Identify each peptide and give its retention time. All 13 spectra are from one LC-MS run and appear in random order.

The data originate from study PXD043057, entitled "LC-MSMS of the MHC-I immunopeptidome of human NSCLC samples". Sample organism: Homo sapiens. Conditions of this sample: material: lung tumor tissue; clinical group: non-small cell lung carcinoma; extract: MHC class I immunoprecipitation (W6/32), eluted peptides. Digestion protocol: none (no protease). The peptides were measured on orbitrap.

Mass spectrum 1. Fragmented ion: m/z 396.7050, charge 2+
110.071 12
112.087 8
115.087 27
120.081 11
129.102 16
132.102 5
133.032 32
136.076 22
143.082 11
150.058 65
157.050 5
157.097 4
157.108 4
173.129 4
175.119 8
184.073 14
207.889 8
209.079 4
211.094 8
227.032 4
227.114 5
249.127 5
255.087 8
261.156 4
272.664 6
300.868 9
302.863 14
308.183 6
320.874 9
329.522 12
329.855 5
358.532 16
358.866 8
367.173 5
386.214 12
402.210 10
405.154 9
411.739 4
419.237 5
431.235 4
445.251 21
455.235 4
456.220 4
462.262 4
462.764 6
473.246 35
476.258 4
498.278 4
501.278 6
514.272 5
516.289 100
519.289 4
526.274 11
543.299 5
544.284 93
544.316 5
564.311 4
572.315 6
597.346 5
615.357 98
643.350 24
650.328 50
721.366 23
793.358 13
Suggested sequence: AASRSAVM, probability 0.99
Peak identities: {"a_6": 516.289, "a_7": 615.357, "b_6": 544.284, "y_1": 150.058, "y_6": 650.328, "b_5": 473.246, "a_2": 115.087, "b_7": 643.350, "y_7": 721.366, "a_5": 445.251, "b_4": 386.214, "b_6-H2O": 526.274, "b_2": 143.082, "internal-ASRS": 402.210, "imm(R-NH3)": 112.087, "y_2": 249.127, "b_5-H2O": 455.235, "b_5-NH3": 456.220}
Recorded at 19.5 min

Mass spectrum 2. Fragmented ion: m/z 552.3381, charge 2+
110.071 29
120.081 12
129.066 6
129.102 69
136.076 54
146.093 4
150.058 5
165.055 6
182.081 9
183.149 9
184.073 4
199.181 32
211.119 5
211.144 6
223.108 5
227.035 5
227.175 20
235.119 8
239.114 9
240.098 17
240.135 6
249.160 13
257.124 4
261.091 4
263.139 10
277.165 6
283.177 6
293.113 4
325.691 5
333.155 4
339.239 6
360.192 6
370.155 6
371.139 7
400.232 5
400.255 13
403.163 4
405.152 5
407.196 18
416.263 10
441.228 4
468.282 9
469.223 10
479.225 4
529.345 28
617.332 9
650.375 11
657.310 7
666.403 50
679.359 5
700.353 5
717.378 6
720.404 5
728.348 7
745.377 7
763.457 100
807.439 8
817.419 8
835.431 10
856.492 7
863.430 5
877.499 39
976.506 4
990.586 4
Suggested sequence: LLNPHLRQL, probability 0.99
Peak identities: {"y_6": 763.457, "y_5": 666.403, "y_7": 877.499, "a_2": 199.181, "imm(H)": 110.071, "y_4": 529.345, "b_2": 227.175, "y_3": 416.263, "y_8": 990.586}
Recorded at 44.4 min

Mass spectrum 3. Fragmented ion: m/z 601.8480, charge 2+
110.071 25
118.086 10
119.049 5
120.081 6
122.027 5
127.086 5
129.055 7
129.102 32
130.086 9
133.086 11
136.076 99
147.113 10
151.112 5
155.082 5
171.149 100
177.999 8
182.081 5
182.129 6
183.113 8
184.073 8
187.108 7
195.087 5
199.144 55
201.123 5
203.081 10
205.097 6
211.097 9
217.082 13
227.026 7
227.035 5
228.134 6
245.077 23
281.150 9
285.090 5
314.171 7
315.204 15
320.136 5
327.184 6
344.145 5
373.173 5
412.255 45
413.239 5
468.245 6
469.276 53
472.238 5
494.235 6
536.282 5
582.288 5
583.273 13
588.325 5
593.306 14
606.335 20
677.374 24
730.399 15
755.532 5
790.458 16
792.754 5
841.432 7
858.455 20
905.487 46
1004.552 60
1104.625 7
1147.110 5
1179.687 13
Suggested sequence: VVVDIAHGPPAK, probability 0.99
Peak identities: {"a_2": 171.149, "y_10": 1004.552, "b_2": 199.144, "y_5": 469.276, "y_9": 905.487, "y_4": 412.255, "y_1-H2O": 129.102, "imm(H)": 110.071, "y_7": 677.374, "y_6": 606.335, "y_8": 790.458, "y_3": 315.204, "y_1": 147.113, "y_1-NH3": 130.086, "internal-VVD": 314.171, "b_4": 413.239, "internal-GP": 155.082, "internal-HG": 195.087, "internal-GP-CO": 127.086, "y_2-NH3": 201.123}
Recorded at 31.7 min

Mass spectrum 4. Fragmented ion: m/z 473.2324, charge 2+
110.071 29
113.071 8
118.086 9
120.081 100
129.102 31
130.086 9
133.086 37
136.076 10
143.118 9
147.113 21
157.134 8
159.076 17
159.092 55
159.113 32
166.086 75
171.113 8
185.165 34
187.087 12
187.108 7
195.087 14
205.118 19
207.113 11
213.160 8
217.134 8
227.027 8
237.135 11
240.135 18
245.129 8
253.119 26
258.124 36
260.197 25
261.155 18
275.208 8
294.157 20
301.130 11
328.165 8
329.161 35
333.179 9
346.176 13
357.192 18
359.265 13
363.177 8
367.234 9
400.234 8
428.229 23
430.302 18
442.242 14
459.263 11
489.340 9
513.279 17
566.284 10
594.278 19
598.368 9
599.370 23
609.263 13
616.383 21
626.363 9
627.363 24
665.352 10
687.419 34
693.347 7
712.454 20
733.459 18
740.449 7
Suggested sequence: GGWVHGVSF, probability 0.98
Peak identities: {"imm(F)": 120.081, "y_1": 166.086, "imm(W)": 159.092, "imm(H)": 110.071, "y_2": 253.119, "internal-VHG": 294.157, "b_6": 594.278, "b_3": 301.130, "a_7": 665.352, "a_6": 566.284, "b_7": 693.347}
Likely interfering peptide: ASVAWAVLK (2+), giving y_1 147.113, b_2 159.076, y_2 260.197, y_3 359.265, y_4 430.302, y_5 616.383, y_6 687.419
Recorded at 58.1 min

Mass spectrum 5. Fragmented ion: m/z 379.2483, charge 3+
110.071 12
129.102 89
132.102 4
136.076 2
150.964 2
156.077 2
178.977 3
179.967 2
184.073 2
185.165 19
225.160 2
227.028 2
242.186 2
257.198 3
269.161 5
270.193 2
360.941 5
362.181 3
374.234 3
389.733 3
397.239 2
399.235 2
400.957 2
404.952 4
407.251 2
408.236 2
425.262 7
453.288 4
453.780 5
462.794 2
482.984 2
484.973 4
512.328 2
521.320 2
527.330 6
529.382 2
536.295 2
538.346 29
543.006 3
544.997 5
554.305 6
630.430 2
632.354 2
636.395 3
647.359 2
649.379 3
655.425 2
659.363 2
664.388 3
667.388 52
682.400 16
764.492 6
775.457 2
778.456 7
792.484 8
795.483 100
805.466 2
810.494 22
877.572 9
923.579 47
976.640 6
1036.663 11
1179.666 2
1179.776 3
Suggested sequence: VLKKELRHL, probability 0.99
Peak identities: {"y_6": 795.483, "y_5": 667.388, "y_7": 923.579, "y_4": 538.346, "a_2": 185.165, "imm(H)": 110.071, "y_8": 1036.663, "y_3": 425.262, "y_6-NH3": 778.456, "internal-KELR": 527.330, "y_2": 269.161, "y_7-NH3^2": 453.780, "y_1": 132.102, "y_7-H2O^2": 453.288, "y_5-H2O": 649.379, "y_6-NH3^2": 389.733, "internal-KK": 257.198, "internal-ELR": 399.235, "internal-LR": 270.193, "internal-LK": 242.186, "internal-ELRH": 536.295, "y_4-NH3": 521.320, "y_3-NH3": 408.236, "y_3-H2O": 407.251}
Recorded at 22.5 min

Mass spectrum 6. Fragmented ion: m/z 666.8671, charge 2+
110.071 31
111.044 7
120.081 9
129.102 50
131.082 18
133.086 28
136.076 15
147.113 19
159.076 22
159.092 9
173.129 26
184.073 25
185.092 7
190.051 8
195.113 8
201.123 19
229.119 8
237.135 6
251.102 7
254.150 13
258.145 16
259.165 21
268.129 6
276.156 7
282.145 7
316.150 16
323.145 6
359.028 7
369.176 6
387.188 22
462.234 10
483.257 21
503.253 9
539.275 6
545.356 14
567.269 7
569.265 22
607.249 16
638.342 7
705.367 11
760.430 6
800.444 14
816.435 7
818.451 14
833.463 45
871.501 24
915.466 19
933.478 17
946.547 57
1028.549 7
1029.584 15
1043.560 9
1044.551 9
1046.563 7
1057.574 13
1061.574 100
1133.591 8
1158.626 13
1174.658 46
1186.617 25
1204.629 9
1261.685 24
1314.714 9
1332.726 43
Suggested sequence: ASLDISRKWEK, probability 0.99
Peak identities: {"y_8": 1061.574, "y_7": 946.547, "y_1-H2O": 129.102, "y_9": 1174.658, "y_6": 833.463, "prec": 1332.726, "internal-SL-CO": 173.129, "b_10": 1186.617, "b_8": 871.501, "y_10": 1261.685, "b_4": 387.188, "b_2": 159.076, "y_1": 147.113, "internal-SL": 201.123, "a_2": 131.082, "y_2-H2O": 258.145, "internal-SLD": 316.150, "a_9": 1029.584, "b_3-H2O": 254.150, "a_10": 1158.626, "b_9": 1057.574, "y_3": 462.234, "imm(W)": 159.092, "y_8-NH3": 1044.551, "y_8-H2O": 1043.560, "internal-LD": 229.119, "y_2": 276.156, "y_6-NH3": 816.435, "b_4-H2O": 369.176}
Recorded at 36.5 min

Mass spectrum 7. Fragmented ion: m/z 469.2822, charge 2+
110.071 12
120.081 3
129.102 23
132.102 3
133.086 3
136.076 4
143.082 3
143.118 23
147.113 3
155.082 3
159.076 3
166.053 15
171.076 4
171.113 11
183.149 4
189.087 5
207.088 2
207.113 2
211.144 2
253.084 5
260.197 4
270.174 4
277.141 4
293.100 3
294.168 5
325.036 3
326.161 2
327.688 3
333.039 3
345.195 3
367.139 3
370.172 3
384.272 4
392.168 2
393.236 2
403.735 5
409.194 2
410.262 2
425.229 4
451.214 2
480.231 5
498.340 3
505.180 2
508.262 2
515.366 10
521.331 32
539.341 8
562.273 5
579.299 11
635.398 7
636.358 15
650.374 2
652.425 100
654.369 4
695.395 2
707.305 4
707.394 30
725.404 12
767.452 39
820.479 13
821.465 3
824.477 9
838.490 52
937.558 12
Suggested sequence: VADHRVKL, probability 0.99
Peak identities: {"y_5": 652.425, "y_7": 838.490, "y_6": 767.452, "internal-HRVK": 521.331, "a_2": 143.118, "y_7-H2O": 820.479, "prec": 937.558, "imm(H)": 110.071, "b_5": 579.299, "b_2": 171.113, "y_4": 515.366, "y_5-NH3": 635.398, "b_7^2": 403.735, "b_5-NH3": 562.273, "internal-ADHR": 480.231, "internal-HR": 294.168, "internal-RVK": 384.272, "y_2": 260.197, "y_7-NH3": 821.465, "y_1": 132.102, "y_4-NH3": 498.340, "internal-DHR": 409.194, "internal-DHRV": 508.262, "internal-HRV": 393.236}
Recorded at 22.2 min

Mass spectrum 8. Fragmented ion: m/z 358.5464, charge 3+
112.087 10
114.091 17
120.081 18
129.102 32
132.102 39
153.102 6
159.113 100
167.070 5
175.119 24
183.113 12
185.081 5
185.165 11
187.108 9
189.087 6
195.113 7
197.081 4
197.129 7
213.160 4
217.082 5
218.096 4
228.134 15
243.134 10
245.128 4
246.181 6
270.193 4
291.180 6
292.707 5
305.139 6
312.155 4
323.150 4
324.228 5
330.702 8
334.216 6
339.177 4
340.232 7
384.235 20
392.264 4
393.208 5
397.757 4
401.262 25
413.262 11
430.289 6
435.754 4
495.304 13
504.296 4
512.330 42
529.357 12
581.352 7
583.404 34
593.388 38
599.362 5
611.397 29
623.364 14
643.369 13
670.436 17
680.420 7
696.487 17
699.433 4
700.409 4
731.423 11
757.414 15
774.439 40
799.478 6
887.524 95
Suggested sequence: SVLNMVVRR, probability 0.99
Peak identities: {"a_2": 159.113, "y_7": 887.524, "y_4-NH3": 512.330, "y_6": 774.439, "y_1": 175.119, "y_6-NH3": 757.414, "internal-LN": 228.134, "y_5-NH3": 643.369, "y_4": 529.357, "internal-VL-CO": 185.165, "y_3-NH3": 413.262, "imm(R-NH3)": 112.087, "b_2": 187.108, "y_5^2": 330.702, "y_3": 430.289, "y_7-NH3^2": 435.754, "internal-VL": 213.160}
Recorded at 45.7 min

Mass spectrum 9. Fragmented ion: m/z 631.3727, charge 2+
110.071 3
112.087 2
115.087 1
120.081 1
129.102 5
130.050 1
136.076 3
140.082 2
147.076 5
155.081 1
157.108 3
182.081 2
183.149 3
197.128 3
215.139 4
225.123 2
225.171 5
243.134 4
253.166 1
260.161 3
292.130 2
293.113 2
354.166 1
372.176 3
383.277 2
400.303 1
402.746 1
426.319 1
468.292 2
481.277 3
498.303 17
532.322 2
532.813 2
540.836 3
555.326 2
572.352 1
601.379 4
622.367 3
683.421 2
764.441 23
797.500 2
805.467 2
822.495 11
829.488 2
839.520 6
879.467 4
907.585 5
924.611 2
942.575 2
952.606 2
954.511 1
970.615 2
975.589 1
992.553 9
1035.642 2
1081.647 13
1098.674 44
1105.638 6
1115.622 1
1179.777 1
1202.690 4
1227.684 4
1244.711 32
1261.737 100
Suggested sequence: RILDGKRIQY, probability 0.99
Peak identities: {"prec": 1261.737, "y_6": 764.441, "b_4": 498.303, "b_7-NH3": 822.495, "y_8": 992.553, "y_9": 1105.638, "b_7": 839.520, "y_7": 879.467, "b_4-NH3": 481.277, "imm(Y)": 136.076, "prec-H2O^2": 622.367, "b_9^2": 540.836, "imm(R-NH3)": 112.087, "y_2-H2O": 292.130, "b_8": 952.606, "y_2-NH3": 293.113, "b_5": 555.326, "b_9-NH3^2": 532.322, "b_6": 683.421, "a_8": 924.611, "b_8-NH3^2": 468.292, "b_3": 383.277, "y_1": 182.081, "b_2-NH3": 253.166}
Recorded at 33.4 min

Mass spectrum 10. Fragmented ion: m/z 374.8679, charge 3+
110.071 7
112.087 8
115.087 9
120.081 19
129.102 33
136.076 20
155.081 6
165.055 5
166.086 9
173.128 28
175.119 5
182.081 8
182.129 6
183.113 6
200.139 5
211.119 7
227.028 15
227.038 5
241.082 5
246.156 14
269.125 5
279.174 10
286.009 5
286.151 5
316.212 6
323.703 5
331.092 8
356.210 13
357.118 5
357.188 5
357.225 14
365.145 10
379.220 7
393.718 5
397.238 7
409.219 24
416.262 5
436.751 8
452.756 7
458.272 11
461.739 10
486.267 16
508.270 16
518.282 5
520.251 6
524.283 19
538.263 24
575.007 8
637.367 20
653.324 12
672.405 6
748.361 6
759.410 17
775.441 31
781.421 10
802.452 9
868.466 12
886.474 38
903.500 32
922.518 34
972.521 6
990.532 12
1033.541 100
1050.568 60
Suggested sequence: SLREVEARY, probability 0.99
Peak identities: {"a_2": 173.128, "y_4": 538.263, "y_3": 409.219, "imm(Y)": 136.076, "b_4": 486.267, "b_3": 357.225, "a_4": 458.272, "y_7^2": 461.739, "imm(R-NH3)": 112.087, "y_1": 182.081, "b_2-H2O": 183.113, "y_4-H2O": 520.251, "y_6-H2O": 748.361, "y_8^2": 518.282}
Recorded at 31.8 min

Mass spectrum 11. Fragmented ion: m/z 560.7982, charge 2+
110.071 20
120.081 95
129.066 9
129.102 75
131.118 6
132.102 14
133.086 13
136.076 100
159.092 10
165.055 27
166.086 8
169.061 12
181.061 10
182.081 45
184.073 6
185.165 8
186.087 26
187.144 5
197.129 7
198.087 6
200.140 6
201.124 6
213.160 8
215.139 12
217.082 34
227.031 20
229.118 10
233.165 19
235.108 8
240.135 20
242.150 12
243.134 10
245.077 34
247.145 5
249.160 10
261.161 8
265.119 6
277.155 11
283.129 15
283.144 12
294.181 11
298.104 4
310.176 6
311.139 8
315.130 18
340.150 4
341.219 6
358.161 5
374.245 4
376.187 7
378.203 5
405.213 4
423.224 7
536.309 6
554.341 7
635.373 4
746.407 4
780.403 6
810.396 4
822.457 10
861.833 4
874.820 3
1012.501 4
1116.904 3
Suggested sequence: DELQVLEKF, probability 0.99
Peak identities: {"imm(F)": 120.081, "b_2": 245.077, "a_2": 217.082, "y_2": 294.181, "y_2-NH3": 277.155, "y_1": 166.086, "y_3": 423.224, "internal-LQV": 341.219, "y_4": 536.309, "b_3": 358.161, "y_6-NH3": 746.407, "b_3-H2O": 340.150, "y_5": 635.373, "y_3-H2O": 405.213, "b_7-NH3": 810.396}
Recorded at 69.5 min

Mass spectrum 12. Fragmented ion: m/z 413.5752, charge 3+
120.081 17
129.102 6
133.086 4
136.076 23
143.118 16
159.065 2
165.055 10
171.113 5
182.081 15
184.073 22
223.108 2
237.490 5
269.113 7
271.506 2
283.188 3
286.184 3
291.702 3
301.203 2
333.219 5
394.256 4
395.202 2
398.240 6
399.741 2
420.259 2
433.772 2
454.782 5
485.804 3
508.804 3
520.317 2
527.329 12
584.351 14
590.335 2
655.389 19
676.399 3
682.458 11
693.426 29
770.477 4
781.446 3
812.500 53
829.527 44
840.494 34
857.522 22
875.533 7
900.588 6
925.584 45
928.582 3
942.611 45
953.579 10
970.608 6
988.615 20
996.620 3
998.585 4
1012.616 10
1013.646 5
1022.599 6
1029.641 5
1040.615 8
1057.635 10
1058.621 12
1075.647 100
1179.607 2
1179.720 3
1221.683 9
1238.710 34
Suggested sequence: RLRRQFISY, probability 0.98
Peak identities: {"a_7": 942.611, "a_6": 829.527, "prec": 1238.710, "b_6-NH3": 840.494, "b_5-NH3": 693.426, "imm(Y)": 136.076, "b_6": 857.522, "imm(F)": 120.081, "y_1": 182.081, "b_8": 1057.635, "b_7-NH3": 953.579, "b_8-NH3": 1040.615, "y_2": 269.113, "b_7": 970.608, "a_8": 1029.641, "b_4-NH3^2": 283.188, "b_4^2": 291.702, "b_7^2": 485.804, "b_8-H2O^2": 520.317, "b_6-H2O^2": 420.259}
Recorded at 36.7 min

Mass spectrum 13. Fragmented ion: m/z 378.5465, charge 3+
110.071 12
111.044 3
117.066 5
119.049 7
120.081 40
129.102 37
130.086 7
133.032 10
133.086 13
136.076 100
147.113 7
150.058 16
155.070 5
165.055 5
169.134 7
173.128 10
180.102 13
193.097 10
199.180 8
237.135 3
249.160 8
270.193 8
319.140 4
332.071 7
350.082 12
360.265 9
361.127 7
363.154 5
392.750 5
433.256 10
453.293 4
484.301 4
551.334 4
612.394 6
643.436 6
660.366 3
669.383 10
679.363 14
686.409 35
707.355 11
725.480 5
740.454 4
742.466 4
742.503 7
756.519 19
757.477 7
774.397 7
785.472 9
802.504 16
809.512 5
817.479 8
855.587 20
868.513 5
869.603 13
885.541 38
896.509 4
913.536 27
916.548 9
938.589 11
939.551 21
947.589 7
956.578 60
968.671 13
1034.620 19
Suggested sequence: RLYPRVQAM, probability 0.99
Peak identities: {"imm(Y)": 136.076, "a_7": 885.541, "b_5": 686.409, "b_7": 913.536, "y_1": 150.058, "b_3": 433.256, "b_5-NH3": 669.383, "b_6": 785.472, "b_2": 270.193, "b_7-NH3": 896.509}
Recorded at 36.7 min